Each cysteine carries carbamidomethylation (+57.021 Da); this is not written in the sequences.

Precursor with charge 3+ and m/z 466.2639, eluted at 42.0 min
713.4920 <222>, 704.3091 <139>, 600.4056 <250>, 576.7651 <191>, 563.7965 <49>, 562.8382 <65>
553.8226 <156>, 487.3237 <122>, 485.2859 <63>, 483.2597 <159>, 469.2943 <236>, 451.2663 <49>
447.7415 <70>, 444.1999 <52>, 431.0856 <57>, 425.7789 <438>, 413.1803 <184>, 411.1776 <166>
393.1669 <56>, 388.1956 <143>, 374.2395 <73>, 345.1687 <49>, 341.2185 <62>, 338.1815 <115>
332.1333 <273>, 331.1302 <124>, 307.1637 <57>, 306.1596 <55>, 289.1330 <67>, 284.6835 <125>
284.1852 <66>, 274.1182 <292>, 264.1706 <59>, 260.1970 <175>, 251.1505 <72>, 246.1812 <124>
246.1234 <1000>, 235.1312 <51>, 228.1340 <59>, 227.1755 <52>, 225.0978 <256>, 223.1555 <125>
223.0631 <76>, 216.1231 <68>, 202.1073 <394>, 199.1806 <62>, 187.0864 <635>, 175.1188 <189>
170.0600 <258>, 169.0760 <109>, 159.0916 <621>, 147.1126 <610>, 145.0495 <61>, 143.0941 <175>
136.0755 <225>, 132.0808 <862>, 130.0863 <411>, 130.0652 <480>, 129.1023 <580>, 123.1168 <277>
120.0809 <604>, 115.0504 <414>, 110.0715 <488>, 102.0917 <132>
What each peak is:
y1+	147.11
y2+	260.20
y3+	374.24
y4+	487.32
y5+	600.41
y6+	713.49
y7++	425.78
y8++	469.29
b2+	274.12
y1-H2O+	129.10
y1-NH3+	130.09
y9-NH3++	553.82
a2+	246.12
int(SHI)	338.18
int(LLN)	341.22
int(WSH-H2O)	393.17
int(WSH)	411.18
int(SHIL)	451.27
immonium H	110.07
immonium W	159.09
Ranked matches:
1) SWWSHILLNIK	0.50
2) SWWSHLLLNLK	0.50
Mass alone cannot separate the I and L versions.
Precursor neutral mass: 1395.770 Da

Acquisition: Proteins were digested with trypsin. MS/MS on Q Exactive, fragmentation by HCD.